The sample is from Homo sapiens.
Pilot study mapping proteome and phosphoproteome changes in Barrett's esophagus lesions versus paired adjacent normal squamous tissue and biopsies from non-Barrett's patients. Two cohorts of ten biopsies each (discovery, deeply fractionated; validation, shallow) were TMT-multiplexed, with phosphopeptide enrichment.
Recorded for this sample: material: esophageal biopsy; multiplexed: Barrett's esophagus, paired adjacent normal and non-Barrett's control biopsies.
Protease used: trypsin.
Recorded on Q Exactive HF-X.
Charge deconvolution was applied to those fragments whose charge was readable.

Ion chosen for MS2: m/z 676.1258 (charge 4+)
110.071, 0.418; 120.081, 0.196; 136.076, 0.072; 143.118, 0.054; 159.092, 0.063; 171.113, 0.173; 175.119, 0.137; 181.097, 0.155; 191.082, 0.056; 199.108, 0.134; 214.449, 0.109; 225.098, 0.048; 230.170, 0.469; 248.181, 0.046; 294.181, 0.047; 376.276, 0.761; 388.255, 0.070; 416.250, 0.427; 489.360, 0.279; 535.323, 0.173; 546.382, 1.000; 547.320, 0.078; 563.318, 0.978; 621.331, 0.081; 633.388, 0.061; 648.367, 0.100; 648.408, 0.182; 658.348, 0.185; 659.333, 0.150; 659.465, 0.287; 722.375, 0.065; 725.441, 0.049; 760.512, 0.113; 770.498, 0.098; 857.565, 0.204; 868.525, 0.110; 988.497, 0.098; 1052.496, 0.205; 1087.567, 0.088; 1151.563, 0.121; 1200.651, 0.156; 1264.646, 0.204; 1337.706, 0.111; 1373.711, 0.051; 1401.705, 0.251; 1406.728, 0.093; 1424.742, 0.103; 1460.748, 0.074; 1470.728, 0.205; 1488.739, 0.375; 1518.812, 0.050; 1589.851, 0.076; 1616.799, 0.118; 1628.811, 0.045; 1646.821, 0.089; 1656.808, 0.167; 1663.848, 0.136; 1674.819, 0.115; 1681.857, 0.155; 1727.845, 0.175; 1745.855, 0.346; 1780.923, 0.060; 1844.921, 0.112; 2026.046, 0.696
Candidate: (+229.16)-MM(+15.99)ITSQDVLHSWAVPTLGLK(+229.16)
Probability: 55%
Lower-ranked matches: (+229.16)-M(+15.99)MITSQDVLHSWAVPTLGLK(+229.16) (40%)
Protein match: Cytochrome c oxidase subunit 2 (MT-CO2, P00403); Location: 152-171
Marked peaks for the leading candidate:
| m/z | ion |
|---|---|
| 376.276 | y1 +K(+229.16) |
| 489.360 | y2 +L |
| 546.382 | y3 +G |
| 659.465 | y4 +L |
| 760.512 | y5 +T |
| 857.565 | y6 +P |
| 621.331 | b3 +(+229.16)-MM(+15.99)I |
| 722.375 | b4 +T |
| 1052.496 | b7 +SQD |
| 1151.563 | b8 +V |
| 1264.646 | b9 +L |
| 1401.705 | b10 +H |
| 1488.739 | b11 +S |
| 1674.819 | b12 +W |
| 1745.855 | b13 +A |
| 1844.921 | b14 +V |
| 988.497 | b7-CH4SO |
| 1087.567 | b8-CH4SO |
| 1200.651 | b9-CH4SO |
| 1337.706 | b10-CH4SO |
| 1424.742 | b11-CH4SO |
| 1470.728 | b11-H2O |
| 1656.808 | b12-H2O |
| 1681.857 | b13-CH4SO |
| 1727.845 | b13-H2O |
| 1780.923 | b14-CH4SO |
| 1373.711 | a10 |
| 1460.748 | a11 |
| 1646.821 | a12 |
| 143.118 | internal-AV-CO |
| 171.113 | internal-AV |
| 181.097 | internal-PT-H2O |
| 199.108 | internal-PT |
| 225.098 | internal-HS |
| 110.071 | immonium H |
| 159.092 | immonium W |
| 230.170 | tag ion |